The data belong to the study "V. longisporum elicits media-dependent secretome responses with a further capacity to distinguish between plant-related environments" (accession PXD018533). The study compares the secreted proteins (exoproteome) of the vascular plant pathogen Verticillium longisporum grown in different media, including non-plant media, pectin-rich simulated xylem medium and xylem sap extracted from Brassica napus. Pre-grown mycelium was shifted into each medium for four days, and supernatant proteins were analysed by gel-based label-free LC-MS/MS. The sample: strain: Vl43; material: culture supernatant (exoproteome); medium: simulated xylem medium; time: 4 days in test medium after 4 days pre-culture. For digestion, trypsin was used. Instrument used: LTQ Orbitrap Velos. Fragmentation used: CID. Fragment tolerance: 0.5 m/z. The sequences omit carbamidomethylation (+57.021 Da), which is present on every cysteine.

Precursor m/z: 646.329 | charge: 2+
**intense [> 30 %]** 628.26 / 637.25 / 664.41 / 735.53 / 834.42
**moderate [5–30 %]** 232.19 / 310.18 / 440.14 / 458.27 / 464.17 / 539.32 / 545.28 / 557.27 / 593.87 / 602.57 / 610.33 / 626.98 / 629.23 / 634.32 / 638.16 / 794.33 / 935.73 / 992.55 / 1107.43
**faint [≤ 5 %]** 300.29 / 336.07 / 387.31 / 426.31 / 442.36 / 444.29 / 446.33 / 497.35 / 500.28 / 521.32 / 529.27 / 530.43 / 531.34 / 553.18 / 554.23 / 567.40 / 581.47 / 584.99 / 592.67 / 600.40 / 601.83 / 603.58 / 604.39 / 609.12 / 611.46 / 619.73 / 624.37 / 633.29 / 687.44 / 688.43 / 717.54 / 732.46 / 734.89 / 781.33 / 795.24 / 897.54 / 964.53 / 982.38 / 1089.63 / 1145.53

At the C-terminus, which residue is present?
K, that is, lysine.

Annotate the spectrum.
y2 at 310.18, y5 at 567.40, y6 at 664.41, y7 at 735.53, y8 at 834.42, y10 at 992.55, y11 at 1107.43, b3 at 300.29, b5 at 458.27, b6 at 557.27, b7 at 628.26, b11 at 982.38, b12 at 1145.53, y11-H2O at 1089.63, y11-H2O++ at 545.28, b5-H2O at 440.14, b6-H2O at 539.32, b7-H2O at 610.33, b11-H2O at 964.53, a7 at 600.40, p-H2O++ at 637.25, b7-H2O isotope at 611.46, b7 isotope at 629.23

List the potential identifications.
- LADGTVAPEGAYK: 0.99

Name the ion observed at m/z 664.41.
The signal at m/z 664.41 is annotated y6: the last 6 residues (PEGAYK), charge 1+.

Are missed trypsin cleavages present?
Missed cleavages: none.

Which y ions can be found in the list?
y2, y5, y6, y7, y8, y10 and y11.

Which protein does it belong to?
Peptidase S8/S53 domain-containing protein (BN1723_016121, A0A0G4N9M9), residues 1356 to 1368 (not unique: other genes encoding it, 3).